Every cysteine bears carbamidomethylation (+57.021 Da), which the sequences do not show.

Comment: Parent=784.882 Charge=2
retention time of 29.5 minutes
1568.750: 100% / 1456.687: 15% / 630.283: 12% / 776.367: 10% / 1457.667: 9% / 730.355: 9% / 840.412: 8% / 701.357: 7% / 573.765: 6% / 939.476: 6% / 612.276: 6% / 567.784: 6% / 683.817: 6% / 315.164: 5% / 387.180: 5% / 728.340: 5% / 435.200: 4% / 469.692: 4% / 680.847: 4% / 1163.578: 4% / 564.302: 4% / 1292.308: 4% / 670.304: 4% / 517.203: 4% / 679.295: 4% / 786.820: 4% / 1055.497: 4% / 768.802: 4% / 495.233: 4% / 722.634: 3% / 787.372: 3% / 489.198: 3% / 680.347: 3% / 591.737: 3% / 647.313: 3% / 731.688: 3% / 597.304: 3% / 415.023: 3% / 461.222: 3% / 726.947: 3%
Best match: IYESHVGISSYEGK
Reliability: good, 90%
Molecular formula: C70H105N17O24
Theoretical neutral mass: 1567.7518 Da
Bond coverage: 5 of 13
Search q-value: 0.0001
Neutral mass: 1567.749 Da
Residues the ladder does not order: Y2-E3, S4-H5, G7-I8, S9-K14
Peak annotations: 315.164 y3-H2O, 517.203 internal YESH, 612.276 b5-H2O, 630.283 b5, 670.304 y6, 728.340 y13^2, 776.367 prec-NH3^2, 840.412 y8, 939.476 y9, 1163.578 y11, 1568.750 prec

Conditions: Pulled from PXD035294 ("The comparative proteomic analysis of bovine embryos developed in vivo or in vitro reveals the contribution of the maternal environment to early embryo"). Organism: Bos taurus. Experimental condition: material: pool of 4 embryos; time: 4-6 cell stage. enzyme=trypsin. MS/MS acquired on timsTOF.